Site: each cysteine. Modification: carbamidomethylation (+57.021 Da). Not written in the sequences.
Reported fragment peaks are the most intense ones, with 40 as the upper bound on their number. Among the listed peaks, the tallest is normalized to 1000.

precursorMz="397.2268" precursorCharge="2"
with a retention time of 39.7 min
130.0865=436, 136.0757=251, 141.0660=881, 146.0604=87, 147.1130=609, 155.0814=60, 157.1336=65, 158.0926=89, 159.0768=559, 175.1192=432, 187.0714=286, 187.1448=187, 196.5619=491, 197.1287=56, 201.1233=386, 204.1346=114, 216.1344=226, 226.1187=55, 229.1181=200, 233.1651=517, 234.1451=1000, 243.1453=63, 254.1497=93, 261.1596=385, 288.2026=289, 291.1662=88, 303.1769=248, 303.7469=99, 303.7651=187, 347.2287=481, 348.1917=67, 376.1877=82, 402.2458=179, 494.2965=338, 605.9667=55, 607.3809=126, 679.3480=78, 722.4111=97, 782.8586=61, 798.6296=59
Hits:
1. ADLFLSK, 0.50
2. ADIFLSK, 0.50
I/L variants: identical fragment masses.
Interpreted peaks (top candidate): [(147.1130, "y1"), (234.1451, "y2"), (347.2287, "y3"), (494.2965, "y4"), (607.3809, "y5"), (722.4111, "y6"), (187.0714, "b2"), (130.0865, "y1-17"), (216.1344, "y2-18"), (159.0768, "a2"), (201.1233, "int(LS)"), (229.1181, "int(DL)"), (233.1651, "int(LF-28)"), (261.1596, "int(LF)"), (348.1917, "int(FLS)"), (376.1877, "int(DLF)")]

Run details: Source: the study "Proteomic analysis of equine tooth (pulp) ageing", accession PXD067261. Sample species: Equus caballus. Experimental condition: material: dental pulp of cheek tooth; extract: guanidine hydrochloride extract. Proteins were proteolysed with trypsin. Instrument: Q Exactive HF.